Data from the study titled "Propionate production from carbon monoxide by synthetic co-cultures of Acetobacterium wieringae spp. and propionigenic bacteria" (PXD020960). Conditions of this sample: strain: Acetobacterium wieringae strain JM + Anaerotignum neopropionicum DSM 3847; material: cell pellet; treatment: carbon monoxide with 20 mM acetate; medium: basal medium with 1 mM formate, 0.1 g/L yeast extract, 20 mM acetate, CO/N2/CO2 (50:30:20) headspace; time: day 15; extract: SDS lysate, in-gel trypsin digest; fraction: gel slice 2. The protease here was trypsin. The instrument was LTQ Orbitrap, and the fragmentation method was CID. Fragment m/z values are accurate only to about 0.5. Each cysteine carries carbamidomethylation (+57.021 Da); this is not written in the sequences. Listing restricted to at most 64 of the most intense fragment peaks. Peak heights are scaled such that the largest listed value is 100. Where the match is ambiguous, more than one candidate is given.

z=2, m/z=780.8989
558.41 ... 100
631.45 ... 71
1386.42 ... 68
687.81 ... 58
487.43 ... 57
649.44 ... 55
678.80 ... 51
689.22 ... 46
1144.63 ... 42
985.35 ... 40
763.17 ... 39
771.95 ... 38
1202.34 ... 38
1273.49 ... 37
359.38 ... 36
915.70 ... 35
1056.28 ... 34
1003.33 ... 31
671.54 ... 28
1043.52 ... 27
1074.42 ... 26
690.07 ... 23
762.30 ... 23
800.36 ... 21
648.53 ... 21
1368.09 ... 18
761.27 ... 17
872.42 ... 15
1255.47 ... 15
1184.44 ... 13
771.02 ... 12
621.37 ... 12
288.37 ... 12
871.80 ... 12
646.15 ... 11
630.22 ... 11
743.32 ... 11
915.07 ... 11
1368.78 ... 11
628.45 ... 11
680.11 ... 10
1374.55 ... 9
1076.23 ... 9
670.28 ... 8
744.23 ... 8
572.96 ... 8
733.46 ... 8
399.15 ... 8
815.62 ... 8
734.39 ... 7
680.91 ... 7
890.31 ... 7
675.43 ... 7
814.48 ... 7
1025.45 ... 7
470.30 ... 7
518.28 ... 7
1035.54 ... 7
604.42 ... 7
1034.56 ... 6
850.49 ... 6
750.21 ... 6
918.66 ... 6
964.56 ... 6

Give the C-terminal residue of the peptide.
Arginine (R)

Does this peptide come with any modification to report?
No, none to report.

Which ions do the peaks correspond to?
* 359.38 = y3
* 487.43 = y4
* 558.41 = y5
* 671.54 = y6
* 800.36 = y7
* 915.70 = y8
* 1043.52 = y9
* 1144.63 = y10
* 572.96 = y10++
* 1374.55 = y12
* 687.81 = y12++
* 518.28 = b5
* 646.15 = b6
* 761.27 = b7
* 890.31 = b8
* 1003.33 = b9
* 1074.42 = b10
* 1202.34 = b11
* 1386.42 = b13
* 470.30 = y4-NH3
* 1025.45 = y9-H2O
* 399.15 = b4-H2O
* 743.32 = b7-H2O
* 872.42 = b8-H2O
* 985.35 = b9-H2O
* 1184.44 = b11-H2O
* 288.37 = y2 or b3
* 628.45 = y11-H2O++ or b6-H2O
* 1255.47 = b12-H2O or y11-H2O
* 1273.49 = y11 or b12
* 771.95 = p-H2O++

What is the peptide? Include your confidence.
SVTETQDEIAQALR (0.99)

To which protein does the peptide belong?
Cell division protein FtsZ (ftsZ, A0A136WE68, Anaerotignum neopropionicum), residues 81 to 94.

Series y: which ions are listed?
y3, y4, y5, y6, y7, y8, y9, y10 and y12.

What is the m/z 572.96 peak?
m/z 572.96 represents y10++, namely the last 10 residues (TQDEIAQALR), charge 2+.